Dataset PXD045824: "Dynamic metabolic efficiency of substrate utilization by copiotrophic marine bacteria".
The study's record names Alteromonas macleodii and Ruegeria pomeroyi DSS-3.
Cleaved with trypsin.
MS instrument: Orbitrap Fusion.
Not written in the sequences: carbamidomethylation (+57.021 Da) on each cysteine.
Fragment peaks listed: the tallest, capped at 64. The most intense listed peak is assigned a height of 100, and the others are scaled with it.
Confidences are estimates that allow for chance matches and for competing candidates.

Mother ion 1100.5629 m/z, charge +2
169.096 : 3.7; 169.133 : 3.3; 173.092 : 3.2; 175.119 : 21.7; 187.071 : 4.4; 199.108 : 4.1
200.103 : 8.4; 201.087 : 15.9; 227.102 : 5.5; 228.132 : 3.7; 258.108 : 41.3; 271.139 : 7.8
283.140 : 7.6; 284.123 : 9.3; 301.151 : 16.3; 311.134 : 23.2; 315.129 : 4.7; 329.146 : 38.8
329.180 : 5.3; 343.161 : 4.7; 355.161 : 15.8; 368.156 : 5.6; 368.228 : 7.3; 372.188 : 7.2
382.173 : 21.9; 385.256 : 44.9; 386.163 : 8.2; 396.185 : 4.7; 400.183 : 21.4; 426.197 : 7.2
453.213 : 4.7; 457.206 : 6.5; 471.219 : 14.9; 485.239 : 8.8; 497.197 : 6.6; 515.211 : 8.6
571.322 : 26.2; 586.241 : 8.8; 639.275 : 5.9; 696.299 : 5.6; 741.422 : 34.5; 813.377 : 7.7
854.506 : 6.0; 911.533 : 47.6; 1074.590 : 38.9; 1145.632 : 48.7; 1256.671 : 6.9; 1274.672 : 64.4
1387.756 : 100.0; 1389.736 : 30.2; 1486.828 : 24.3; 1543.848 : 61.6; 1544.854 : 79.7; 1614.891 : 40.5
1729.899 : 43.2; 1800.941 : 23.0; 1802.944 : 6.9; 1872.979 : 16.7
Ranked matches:
1. AEGAAADAGVIEAYGLGLGEPIR (confident)
Explained intensity: 87%
Backbone bonds with an ion: 18 of 22
Precursor neutral mass: 2199.111 Da
What each peak is: y1 = 175.119, y3 = 385.256, y5 = 571.322, y7 = 741.422, y8 = 854.506, y9 = 911.533, y10 = 1074.590, y11 = 1145.632, y12 = 1274.672, y13 = 1387.756, y14 = 1486.828, y15 = 1543.848, y16 = 1614.891, y17 = 1729.899, y18 = 1800.941, b2 = 201.087, b3 = 258.108, b4 = 329.146, b5 = 400.183, b6 = 471.219, b7 = 586.241, b10 = 813.377, y3-NH3 = 368.228, y12-H2O = 1256.671, b4-H2O = 311.134, b5-H2O = 382.173, b6-H2O = 453.213, b8-H2O = 639.275, b9-H2O = 696.299, a2 = 173.092, a4 = 301.151, a5 = 372.188, internal EG = 187.071, internal EP-CO = 199.108, internal GAA = 200.103, internal EP = 227.102, internal GAAA = 271.139, internal GEP = 284.123, internal ADAG = 315.129, internal DAGV = 343.161, y15+i = 1544.854